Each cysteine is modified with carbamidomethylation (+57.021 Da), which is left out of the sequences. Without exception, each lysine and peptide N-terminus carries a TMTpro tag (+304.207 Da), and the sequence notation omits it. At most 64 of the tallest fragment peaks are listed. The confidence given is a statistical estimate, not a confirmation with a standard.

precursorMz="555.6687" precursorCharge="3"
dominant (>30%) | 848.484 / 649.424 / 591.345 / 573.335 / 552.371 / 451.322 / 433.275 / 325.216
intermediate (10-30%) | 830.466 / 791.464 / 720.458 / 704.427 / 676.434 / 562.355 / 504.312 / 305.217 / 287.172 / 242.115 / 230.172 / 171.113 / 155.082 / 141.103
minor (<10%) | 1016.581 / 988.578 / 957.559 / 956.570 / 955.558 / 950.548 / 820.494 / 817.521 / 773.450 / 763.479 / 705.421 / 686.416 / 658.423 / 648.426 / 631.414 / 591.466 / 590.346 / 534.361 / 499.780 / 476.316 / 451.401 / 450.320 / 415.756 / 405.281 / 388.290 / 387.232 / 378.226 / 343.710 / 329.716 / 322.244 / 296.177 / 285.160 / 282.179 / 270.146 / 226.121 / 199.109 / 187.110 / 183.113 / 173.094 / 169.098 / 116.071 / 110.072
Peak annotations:
451.322 y(1)
552.371 y(2)
649.424 y(3)
325.216 y(3)++
720.458 y(4)
817.521 y(5)
433.275 b(1)
504.312 b(2)
591.345 b(3)
704.427 b(4)
791.464 b(5)
848.484 b(6)
1016.581 b(8)
534.361 y(2)-H2O
631.414 y(3)-H2O
573.335 b(3)-H2O
686.416 b(4)-H2O
773.450 b(5)-H2O
830.466 b(6)-H2O
405.281 a(1)
476.316 a(2)
676.434 a(4)
820.494 a(6)
988.578 a(8)
141.103 int(PA-CO)
155.082 int(GP)
169.098 int(PA)
171.113 int(PT-CO)
199.109 int(PT)
226.121 int(GPA)
242.115 int(SGP)
270.146 int(APT)
305.217 cleaved tag
ID: QASISGPAPTK, probability 99%
Chemical formula: C61[13C]14H127N15[15N]4O22
Monoisotopic mass: 1663.9754 Da
Error: +5.3 ppm
Bond coverage: 10 of 10
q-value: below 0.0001
Protein match: Synapsin-1 (Syn1, O88935)
Protein positions: 566-576
Species: Mus musculus
Neutral mass: 1663.984 Da
Residues the ladder does not order: none

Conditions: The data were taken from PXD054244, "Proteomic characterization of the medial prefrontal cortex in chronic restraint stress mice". Derived from Mus musculus. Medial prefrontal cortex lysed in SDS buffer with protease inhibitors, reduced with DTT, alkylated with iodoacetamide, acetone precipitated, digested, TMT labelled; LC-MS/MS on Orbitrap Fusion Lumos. Sample details: material: medial prefrontal cortex. Proteins were digested with trypsin. Recorded on Orbitrap Fusion Lumos.